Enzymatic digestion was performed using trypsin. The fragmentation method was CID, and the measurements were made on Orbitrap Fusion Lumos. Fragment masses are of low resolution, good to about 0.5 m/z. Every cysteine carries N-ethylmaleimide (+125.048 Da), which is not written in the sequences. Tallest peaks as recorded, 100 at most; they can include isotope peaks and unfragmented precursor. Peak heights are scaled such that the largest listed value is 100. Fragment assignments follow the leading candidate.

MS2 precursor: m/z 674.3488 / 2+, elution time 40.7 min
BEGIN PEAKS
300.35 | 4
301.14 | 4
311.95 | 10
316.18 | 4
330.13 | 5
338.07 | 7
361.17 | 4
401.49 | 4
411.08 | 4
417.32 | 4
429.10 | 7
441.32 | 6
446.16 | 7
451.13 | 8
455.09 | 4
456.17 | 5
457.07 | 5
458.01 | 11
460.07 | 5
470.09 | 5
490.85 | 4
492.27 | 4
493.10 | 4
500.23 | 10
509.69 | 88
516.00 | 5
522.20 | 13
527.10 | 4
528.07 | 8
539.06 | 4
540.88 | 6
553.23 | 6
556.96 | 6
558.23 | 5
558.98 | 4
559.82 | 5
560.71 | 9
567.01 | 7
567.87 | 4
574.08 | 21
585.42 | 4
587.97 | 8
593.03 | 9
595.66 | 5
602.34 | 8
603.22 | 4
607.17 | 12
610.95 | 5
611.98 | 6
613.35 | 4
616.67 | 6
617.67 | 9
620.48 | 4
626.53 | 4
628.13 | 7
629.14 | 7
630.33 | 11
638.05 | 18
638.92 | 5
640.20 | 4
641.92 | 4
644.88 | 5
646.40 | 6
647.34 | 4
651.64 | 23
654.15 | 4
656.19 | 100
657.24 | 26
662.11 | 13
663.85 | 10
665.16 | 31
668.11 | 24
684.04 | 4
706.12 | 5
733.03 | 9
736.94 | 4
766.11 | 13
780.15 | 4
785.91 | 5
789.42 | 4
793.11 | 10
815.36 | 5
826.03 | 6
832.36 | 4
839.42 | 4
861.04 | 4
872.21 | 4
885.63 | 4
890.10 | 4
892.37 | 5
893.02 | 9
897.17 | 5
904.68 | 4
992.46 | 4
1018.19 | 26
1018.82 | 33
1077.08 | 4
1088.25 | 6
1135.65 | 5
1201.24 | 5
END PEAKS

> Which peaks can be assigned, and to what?
311.95 → b3-18
338.07 → y2
451.13 → y3
509.69 → y9(2+)
522.20 → y4
527.10 → a5
574.08 → y10(2+)
593.03 → y5
617.67 → y11(2+)
665.16 → p-18(2+)
684.04 → b6
793.11 → y7
826.03 → b8
897.17 → b9
1018.19 → y9

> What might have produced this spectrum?
LSEPQEAAALYR
Posterior probability: 99%
Close rivals: n/a

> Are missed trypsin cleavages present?
No missed sites.